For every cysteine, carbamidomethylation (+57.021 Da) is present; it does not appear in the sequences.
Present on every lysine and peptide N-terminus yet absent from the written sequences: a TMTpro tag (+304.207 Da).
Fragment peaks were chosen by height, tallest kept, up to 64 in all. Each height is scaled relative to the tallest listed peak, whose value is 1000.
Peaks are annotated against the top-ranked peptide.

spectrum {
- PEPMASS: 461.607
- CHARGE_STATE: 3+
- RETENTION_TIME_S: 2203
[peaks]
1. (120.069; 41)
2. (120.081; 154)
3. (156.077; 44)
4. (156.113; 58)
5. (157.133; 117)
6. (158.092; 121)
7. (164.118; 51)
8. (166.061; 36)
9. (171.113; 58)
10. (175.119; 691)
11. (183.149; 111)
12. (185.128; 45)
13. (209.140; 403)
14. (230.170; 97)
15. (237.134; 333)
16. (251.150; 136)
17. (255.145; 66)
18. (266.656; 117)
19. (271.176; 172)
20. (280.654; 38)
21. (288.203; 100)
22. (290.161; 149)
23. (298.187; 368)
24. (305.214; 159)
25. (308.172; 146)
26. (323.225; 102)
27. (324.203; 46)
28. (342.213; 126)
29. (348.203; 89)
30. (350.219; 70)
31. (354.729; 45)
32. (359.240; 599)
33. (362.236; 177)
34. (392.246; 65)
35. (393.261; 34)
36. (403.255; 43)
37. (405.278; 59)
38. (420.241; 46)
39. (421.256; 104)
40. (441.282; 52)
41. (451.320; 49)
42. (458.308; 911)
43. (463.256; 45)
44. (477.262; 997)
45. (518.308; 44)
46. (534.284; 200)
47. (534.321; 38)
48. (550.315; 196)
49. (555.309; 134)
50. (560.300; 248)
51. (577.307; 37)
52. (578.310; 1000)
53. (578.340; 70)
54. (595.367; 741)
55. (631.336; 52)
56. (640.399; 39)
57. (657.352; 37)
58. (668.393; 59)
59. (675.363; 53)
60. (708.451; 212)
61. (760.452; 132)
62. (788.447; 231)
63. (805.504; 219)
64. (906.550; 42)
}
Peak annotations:
157.133  internal AI-28
158.092  y1-17
171.113  internal VA
175.119  y1
185.128  internal AI
209.140  internal HV-28
237.134  internal HV
251.150  internal LH
271.176  y2-17
288.203  y2
298.187  y5^2+
305.214  intact tag
308.172  internal HVA
342.213  y3-17
348.203  internal PLH
350.219  internal LHV
354.729  y6^2+
359.240  y3
362.236  b1
403.255  y7^2+
421.256  internal LHVA
441.282  y4-17
458.308  y4
463.256  b6^2+
477.262  b2
518.308  internal PLHVA
550.315  a3
560.300  b3-18
578.310  b3
578.340  y5-17
595.367  y5
657.352  b4-18
675.363  b4
708.451  y6
760.452  a5
788.447  b5
805.504  y7
906.550  y8
Possible sequences:
1) GDTPLHVAIR [99%]
PTMs: only the fixed ones
Intensity explained: 83%
Cleavages seen: 9 of 9
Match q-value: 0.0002

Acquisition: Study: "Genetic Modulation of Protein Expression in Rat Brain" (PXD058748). Derived from Rattus norvegicus. Conditions of this sample: material: whole brain. Protein digestion was performed with trypsin. For these measurements the instrument was Orbitrap Fusion and fragmentation was done by HCD.